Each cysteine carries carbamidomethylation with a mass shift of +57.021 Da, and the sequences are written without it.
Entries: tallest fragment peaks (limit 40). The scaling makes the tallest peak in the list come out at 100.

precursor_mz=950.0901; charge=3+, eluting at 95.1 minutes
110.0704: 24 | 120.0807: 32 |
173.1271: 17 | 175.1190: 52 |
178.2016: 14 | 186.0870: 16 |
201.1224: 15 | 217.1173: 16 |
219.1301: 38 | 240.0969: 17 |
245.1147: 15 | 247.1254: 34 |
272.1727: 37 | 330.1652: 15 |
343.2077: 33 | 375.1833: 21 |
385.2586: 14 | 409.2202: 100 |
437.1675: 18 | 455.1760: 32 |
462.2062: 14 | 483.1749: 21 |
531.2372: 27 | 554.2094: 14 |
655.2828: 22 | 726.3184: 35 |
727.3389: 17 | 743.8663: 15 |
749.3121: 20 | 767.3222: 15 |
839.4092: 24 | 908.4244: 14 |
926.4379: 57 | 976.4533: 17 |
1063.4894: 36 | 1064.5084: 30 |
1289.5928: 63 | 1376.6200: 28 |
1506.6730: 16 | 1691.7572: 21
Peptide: [Dimethyl:2H(4)]-SEQSSMSIEFGQESPEHSLAMDFSR
How sure: 0.40
Not ruled out: other (0.60)
Precursor neutral mass: 2847.248 Da
Fragment assignments: 175.1190 -> y1, 409.2202 -> y3, 655.2828 -> y5, 726.3184 -> y6, 839.4092 -> y7, 926.4379 -> y8, 1063.4894 -> y9, 1289.5928 -> y11, 1376.6200 -> y12, 908.4244 -> y8-H2O, 173.1271 -> internal SI-CO, 186.0870 -> internal GQ, 201.1224 -> internal SI, 330.1652 -> internal SIE, 110.0704 -> H immonium, 120.0807 -> F immonium

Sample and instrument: The sample derives from Mus musculus. Protease used: trypsin. Spectra from LTQ Orbitrap, fragmentation method HCD.